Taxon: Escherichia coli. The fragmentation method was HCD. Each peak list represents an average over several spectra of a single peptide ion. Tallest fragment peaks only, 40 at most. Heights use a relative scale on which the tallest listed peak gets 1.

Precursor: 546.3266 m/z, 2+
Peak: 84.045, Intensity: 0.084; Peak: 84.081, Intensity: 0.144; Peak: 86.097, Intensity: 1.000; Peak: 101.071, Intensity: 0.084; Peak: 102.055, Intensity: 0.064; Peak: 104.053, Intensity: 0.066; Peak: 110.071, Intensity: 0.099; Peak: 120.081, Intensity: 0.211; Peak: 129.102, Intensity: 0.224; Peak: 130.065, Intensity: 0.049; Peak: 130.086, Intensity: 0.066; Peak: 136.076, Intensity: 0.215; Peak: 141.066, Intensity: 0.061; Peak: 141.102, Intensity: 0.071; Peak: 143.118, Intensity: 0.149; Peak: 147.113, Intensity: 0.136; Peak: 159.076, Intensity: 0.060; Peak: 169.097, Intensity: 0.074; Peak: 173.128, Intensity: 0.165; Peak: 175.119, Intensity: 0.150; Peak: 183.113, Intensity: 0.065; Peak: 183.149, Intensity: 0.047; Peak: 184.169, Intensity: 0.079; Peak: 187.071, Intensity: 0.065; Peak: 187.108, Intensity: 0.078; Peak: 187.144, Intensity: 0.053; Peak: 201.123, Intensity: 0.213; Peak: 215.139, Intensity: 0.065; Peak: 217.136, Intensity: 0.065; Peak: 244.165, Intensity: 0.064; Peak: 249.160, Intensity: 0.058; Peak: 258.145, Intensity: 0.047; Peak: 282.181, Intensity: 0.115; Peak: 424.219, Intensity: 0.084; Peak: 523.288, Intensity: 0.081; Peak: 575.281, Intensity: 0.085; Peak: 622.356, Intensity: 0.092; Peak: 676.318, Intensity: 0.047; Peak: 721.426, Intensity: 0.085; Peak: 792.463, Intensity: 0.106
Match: LSVAVVVNYK - 99%
Cleavages seen: 7 of 9 | Organism: Escherichia coli | Stretches of unproven order: L1-S2, N8-Y9
Interpreted peaks: 84.081: K-NH3 immonium | 86.097: L/I immonium | 129.102: y1-H2O+ | 130.086: y1-NH3+ | 136.076: Y immonium | 147.113: y1+ | 169.097: internal SV-H2O | 173.128: a2+ | 183.113: b2-H2O+ | 187.108: internal SV | 201.123: b2+ | 258.145: internal SVA | 282.181: b3-H2O+ | 424.219: y3+ | 523.288: y4+ | 622.356: y5+ | 721.426: y6+ | 792.463: y7+